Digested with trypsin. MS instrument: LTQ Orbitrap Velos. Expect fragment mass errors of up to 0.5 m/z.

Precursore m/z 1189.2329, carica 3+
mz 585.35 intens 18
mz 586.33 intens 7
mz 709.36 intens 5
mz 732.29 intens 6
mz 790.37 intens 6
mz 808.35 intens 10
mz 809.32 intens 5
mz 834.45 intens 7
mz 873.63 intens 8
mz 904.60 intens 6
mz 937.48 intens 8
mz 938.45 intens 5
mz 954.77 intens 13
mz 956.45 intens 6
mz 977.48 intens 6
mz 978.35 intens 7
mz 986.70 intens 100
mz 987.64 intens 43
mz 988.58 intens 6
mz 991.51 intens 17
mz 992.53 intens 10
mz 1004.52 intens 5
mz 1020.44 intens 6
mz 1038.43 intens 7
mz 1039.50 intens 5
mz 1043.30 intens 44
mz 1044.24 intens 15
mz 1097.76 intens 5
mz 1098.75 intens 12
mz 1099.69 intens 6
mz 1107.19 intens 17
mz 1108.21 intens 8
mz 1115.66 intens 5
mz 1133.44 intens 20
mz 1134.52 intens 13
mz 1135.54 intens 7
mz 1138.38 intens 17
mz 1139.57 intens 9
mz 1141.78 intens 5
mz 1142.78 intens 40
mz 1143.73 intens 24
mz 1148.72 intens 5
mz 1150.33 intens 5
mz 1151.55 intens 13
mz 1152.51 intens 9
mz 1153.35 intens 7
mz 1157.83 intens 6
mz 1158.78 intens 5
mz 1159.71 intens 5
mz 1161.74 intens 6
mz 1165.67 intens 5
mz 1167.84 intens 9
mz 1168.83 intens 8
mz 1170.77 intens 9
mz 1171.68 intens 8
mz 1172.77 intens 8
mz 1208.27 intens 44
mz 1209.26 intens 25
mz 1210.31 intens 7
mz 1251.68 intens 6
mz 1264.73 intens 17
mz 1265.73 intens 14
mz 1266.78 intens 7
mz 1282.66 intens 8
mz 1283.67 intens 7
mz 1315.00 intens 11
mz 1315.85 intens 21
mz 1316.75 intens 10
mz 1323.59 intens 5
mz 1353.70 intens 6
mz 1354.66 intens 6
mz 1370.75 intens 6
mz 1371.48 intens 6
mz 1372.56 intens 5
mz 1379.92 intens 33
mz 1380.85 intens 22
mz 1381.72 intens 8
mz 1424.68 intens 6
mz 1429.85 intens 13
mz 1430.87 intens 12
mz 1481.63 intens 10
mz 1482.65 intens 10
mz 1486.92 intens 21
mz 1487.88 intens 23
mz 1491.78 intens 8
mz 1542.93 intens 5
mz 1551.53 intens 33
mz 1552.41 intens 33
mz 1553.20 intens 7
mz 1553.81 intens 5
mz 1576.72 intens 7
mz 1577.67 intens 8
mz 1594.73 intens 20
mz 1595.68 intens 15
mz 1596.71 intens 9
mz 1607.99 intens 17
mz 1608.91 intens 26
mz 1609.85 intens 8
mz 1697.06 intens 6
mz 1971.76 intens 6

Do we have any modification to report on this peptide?
Yes. Reportable: oxidation on M1 and oxidation on M27.

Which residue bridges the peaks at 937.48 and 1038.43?
The gap comes to 100.95. The residue that fits is threonine (T), residue mass 101.05.

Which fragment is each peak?
585.35 = y5+, 732.29 = y6+ +M(+15.99), 991.51 = y9+ +SAT, 1251.68 = y11+ +LF, 873.63 = y16++, 986.70 = y18++ +PE, 1043.30 = y19++ +I, 1107.19 = y20++ +Q, 1142.78 = y21++ +A, 1208.27 = y22++ +M, 1264.73 = y23++ +I, 1315.00 = y24++ +T, 1379.92 = y25++ +E, 1486.92 = y27++ +DV, 1551.53 = y28++ +E, 1607.99 = y29++ +I, 709.36 = b6+, 808.35 = b7+ +V, 937.48 = b8+ +E, 1038.43 = b9+ +T, 1151.55 = b10+ +I, 1282.66 = b11+ +M, 1353.70 = b12+ +A, 1481.63 = b13+ +Q, 1594.73 = b14+ +I, 977.48 = y18-H2O++, 790.37 = b7-H2O+, 1020.44 = b9-H2O+, 1576.72 = b14-H2O+, 1577.67 = b14-NH3+, 1133.44 = b10-H2O+ or y21-H2O++, 586.33 = y5+ isotope, 809.32 = b7+ isotope, 938.45 = b8+ isotope, 992.53 = y9+ isotope, 1039.50 = b9+ isotope, 1152.51 = b10+ isotope, 1283.67 = b11+ isotope, 1354.66 = b12+ isotope, 1482.65 = b13+ isotope, 1595.68 = b14+ isotope

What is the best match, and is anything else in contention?
M(+15.99)GFIEDVETIMAQIPEGHQTALFSATM(+15.99)PEAIR (high, 99%)